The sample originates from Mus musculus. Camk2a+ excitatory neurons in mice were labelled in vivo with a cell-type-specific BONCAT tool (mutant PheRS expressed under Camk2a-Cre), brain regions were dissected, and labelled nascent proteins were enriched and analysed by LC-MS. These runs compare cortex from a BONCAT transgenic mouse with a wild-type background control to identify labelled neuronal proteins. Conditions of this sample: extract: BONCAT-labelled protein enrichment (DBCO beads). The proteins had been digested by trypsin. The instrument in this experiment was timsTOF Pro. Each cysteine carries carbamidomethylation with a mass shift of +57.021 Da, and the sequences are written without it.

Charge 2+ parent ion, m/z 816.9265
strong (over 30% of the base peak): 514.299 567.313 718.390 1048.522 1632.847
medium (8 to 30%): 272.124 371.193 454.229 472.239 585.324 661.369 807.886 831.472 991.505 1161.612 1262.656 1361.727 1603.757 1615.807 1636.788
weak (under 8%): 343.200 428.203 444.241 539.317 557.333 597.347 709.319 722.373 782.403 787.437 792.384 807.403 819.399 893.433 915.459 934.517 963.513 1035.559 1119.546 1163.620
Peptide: DGVVTIGCIGFPNVGK
Conf.: almost certain
Modified residues: only the fixed ones
Calculated mass: 1631.8341 Da
Error: +2.6 ppm
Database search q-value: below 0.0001
Protein match: Guanine nucleotide-binding protein-like 1 (Gnl1, P36916)
Taxon: Mus musculus
Observed mass: 1631.838 Da
Ion assignments: 514.299 is y5, 661.369 is y6, 718.390 is y7, 831.472 is y8, 991.505 is y9, 1048.522 is y10, 1161.612 is y11, 1262.656 is y12, 1361.727 is y13, 272.124 is b3, 371.193 is b4, 472.239 is b5, 585.324 is b6, 915.459 is b9, 1119.546 is b11, 454.229 is b5-H2O, 567.313 is b6-H2O, 343.200 is a4, 557.333 is a6, 1632.847 is precursor